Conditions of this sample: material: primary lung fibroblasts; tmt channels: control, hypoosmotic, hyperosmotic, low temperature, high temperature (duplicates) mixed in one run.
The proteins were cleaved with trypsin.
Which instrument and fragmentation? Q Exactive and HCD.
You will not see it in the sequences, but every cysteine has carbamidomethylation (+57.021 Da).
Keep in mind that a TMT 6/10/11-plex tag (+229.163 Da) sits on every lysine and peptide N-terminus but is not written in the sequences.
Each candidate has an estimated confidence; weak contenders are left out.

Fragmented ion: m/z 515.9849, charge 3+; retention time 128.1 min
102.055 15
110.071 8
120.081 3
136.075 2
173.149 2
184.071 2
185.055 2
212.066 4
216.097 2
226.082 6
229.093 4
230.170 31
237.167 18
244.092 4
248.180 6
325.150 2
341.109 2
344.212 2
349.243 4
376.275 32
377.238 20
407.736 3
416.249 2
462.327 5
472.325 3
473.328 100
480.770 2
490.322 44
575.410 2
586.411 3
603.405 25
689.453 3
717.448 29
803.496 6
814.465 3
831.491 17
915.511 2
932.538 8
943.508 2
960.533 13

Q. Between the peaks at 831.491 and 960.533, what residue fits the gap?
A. The spacing of 129.042 matches glutamate (E), whose residue mass is 129.043.

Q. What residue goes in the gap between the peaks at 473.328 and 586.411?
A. Taking the difference yields 113.083, in agreement with leucine or isoleucine (L/I), residue mass 113.084.

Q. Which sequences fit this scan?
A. FLLNNEIPK, confident, 99%

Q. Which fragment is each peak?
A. E immonium = 102.055 | F immonium = 120.081 | NE-CO internal = 216.097 | NE-H2O internal = 226.082 | NN internal = 229.093 | cleaved tag = 230.170 | y2 2+ = 237.167 | NE internal = 244.092 | a1 = 349.243 | y1 = 376.275 | b1 = 377.238 | a2 = 462.327 | y2 = 473.328 | b2 = 490.322 | a3 = 575.410 | y3 = 586.411 | b3 = 603.405 | a4 = 689.453 | b4 = 717.448 | a5 = 803.496 | b5-NH3 = 814.465 | b5 = 831.491 | a6 = 932.538 | b6-NH3 = 943.508 | b6 = 960.533

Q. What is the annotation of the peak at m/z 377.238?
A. For m/z 377.238, the assignment is b1: the first residue (F), charge 1+.

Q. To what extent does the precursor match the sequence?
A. From the calculated m/z, 515.9850, an error of -0.2 ppm follows.